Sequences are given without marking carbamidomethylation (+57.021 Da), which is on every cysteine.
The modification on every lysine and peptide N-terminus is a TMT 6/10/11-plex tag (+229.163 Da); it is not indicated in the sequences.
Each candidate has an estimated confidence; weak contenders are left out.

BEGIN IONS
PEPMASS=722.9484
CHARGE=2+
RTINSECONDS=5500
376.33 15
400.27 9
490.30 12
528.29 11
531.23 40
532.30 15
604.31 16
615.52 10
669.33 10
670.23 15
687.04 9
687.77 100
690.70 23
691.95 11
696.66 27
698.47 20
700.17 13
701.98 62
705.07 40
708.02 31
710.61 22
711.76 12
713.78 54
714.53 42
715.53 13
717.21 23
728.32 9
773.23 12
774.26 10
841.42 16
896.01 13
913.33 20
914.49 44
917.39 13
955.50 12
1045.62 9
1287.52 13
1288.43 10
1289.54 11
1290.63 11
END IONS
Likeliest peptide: GIQSLLNGGK
Reliability: near certain, 99%
Mods: only the fixed ones; Chemical formula: C58[13C]8H115N15[15N]2O18; Monoisotopic mass: 1443.8815 Da; Backbone bonds with an ion: 6 of 9; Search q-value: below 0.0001; Source protein: HEAT repeat-containing protein 6 (Heatr6, Q6P1G0); Residues: 241-250; Residues whose order the peaks leave open: G1-I2, S4-L5
Ions assigned: 376.33 -> y1, 400.27 -> b2, 490.30 -> y3, 528.29 -> b3, 604.31 -> y4, 713.78 -> parent-18^2, 717.21 -> y5, 728.32 -> b5, 841.42 -> b6, 917.39 -> y7, 955.50 -> b7, 1045.62 -> y8

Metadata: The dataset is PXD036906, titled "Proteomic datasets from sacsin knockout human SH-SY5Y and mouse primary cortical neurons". This sample is of Mus musculus origin. Peptides were produced with trypsin as the protease. Fragmentation mode: CID. Fragment tolerance: 0.5 m/z.